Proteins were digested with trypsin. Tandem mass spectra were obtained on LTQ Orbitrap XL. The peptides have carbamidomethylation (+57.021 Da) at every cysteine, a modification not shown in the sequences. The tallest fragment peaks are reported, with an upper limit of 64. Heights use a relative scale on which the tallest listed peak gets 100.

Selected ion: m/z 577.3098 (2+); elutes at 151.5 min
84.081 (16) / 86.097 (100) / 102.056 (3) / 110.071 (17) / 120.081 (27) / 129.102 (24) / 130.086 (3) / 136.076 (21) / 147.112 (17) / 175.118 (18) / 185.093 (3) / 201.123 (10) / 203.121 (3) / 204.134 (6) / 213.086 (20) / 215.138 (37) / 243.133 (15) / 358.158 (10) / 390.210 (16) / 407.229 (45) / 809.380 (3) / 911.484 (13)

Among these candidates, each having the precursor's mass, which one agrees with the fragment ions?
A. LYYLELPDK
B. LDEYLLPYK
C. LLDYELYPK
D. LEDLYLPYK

Answer: D (LEDLYLPYK). Counting the matched b and y ions gives 1 for A, 3 for B, 2 for C and 5 for D.

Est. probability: 95%
Interpreted peaks: 84.081 imm(K-NH3) | 86.097 imm(L/I) | 102.056 imm(E) | 129.102 y1-H2O | 130.086 y1-NH3 | 136.076 imm(Y) | 147.112 y1 | 215.138 a2 | 243.133 b2 | 358.158 b3 | 407.229 y3 | 911.484 y7